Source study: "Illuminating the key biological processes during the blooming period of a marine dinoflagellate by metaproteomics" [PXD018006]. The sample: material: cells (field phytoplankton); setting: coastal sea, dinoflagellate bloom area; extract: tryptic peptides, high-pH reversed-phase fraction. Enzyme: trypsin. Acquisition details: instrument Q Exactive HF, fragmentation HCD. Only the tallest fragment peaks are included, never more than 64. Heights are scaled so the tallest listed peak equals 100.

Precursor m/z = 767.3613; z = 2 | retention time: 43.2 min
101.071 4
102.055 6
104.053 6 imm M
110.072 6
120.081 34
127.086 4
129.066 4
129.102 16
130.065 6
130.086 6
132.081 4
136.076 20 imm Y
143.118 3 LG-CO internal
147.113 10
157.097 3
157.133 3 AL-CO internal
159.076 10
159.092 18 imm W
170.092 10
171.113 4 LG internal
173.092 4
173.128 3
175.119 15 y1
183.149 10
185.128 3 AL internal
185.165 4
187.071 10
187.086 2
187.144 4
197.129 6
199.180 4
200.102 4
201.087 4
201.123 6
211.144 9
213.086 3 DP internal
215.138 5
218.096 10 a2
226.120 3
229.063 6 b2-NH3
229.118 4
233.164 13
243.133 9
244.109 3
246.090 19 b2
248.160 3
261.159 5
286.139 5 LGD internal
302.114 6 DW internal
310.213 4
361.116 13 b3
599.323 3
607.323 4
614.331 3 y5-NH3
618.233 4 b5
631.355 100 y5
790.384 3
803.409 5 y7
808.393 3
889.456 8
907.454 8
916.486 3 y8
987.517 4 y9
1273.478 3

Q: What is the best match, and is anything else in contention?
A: NMDWALGDPPYVR 99%